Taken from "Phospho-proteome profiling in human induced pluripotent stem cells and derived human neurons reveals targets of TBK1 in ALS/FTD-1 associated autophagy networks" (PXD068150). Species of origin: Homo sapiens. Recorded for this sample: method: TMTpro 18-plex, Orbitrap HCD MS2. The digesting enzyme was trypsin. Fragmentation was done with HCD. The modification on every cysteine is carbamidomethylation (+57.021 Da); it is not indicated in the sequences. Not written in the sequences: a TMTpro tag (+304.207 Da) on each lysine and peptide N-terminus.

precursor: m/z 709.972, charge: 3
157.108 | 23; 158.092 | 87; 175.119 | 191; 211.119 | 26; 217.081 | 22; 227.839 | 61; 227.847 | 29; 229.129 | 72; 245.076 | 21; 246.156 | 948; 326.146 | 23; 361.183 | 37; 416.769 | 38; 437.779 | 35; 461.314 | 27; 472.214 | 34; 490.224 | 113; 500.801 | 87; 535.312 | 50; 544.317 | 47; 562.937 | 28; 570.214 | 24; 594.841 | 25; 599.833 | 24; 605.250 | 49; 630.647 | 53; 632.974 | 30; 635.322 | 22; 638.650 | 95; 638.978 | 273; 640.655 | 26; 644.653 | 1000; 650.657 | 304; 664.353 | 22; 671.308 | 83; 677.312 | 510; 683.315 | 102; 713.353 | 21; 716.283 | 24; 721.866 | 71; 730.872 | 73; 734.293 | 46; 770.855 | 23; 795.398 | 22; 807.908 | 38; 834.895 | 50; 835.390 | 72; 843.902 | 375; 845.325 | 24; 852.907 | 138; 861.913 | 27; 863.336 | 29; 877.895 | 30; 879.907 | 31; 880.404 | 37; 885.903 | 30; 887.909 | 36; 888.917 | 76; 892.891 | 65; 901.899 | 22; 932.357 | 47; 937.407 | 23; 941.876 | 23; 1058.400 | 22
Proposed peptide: RASVRGS[+79.9663]S[+79.9663]EEDEDAR [95%]
Elemental formula: C71[13C]7H133N25[15N]2O38P2
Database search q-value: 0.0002
Protein match: LEM domain-containing protein 2 (LEMD2, Q8NC56)
Species: Homo sapiens
Observed mass: 2126.894 Da
Peaks accounted for:
y1-H2O 157.11
y1-NH3 158.09
y1 175.12
internal ED-CO 217.08
y2-NH3 229.13
internal ED 245.08
y2 246.16
y3 361.18
b5^2+ 437.78
b1 461.31
y4-H2O 472.21
y4 490.22
b7-H3PO4^2+ 500.80
y5 605.25
precursor-H3PO4^3+ 677.31
y6-H2O 716.28
y6 734.29
b11-H3PO4^2+ 770.86
y7-H2O 845.33
y7 863.34
b13-H3PO4^2+ 892.89
y8-H3PO4 932.36
b13^2+ 941.88